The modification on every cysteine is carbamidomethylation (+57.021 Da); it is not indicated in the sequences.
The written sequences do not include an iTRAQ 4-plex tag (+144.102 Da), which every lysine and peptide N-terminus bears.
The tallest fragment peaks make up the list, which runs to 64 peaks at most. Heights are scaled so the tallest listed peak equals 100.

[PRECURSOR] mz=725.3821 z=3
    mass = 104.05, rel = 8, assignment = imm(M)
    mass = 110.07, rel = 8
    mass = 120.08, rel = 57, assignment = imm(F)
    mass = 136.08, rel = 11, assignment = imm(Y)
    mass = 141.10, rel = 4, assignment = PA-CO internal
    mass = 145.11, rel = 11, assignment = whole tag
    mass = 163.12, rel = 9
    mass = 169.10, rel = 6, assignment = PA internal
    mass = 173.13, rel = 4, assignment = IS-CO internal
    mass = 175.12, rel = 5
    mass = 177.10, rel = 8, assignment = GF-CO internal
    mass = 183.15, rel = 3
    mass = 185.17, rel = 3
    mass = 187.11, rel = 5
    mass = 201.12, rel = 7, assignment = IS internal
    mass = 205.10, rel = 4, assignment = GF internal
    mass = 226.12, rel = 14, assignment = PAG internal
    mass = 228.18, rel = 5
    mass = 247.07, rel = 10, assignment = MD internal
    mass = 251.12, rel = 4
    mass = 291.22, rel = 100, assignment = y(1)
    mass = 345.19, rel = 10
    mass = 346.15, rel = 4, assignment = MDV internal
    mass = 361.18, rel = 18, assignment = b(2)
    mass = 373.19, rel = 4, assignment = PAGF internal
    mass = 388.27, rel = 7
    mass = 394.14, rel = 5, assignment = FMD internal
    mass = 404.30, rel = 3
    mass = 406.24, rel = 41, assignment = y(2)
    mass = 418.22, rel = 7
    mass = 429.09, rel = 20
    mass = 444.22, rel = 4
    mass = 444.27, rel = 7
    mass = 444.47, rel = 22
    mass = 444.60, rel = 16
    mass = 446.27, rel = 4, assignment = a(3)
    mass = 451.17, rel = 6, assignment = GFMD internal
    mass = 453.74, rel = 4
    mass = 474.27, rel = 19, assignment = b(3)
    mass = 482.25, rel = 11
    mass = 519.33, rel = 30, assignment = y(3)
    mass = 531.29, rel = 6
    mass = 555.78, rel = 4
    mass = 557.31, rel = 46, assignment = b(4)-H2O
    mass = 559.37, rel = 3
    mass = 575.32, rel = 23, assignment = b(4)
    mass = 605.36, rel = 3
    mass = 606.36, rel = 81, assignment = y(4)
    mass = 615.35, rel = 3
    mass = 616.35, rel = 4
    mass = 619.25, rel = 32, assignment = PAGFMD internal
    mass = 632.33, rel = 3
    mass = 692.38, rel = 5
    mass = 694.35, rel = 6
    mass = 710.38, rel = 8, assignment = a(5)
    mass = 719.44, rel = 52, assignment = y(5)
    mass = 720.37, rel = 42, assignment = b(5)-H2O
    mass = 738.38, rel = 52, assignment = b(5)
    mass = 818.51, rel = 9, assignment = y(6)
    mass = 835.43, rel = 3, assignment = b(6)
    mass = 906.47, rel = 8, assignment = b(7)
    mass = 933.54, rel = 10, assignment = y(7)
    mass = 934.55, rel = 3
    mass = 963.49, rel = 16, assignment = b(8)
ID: TDITYPAGFMDVISIDK (prob. 99%)
Mods: only the fixed ones | Matched intensity: 80% | Protein's organism: Homo sapiens | Precursor neutral mass: 2173.124 Da

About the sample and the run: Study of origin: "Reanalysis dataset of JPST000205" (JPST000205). Source organism: Homo sapiens. Conditions of this sample: strain: HCT116; material: cells; health: colorectal cancer; itraq mix: metastatic clone (116, 117) vs non-metastatic parent clone (114, 115). Digestion of the proteins employed trypsin. The spectra were recorded on LTQ Orbitrap Velos.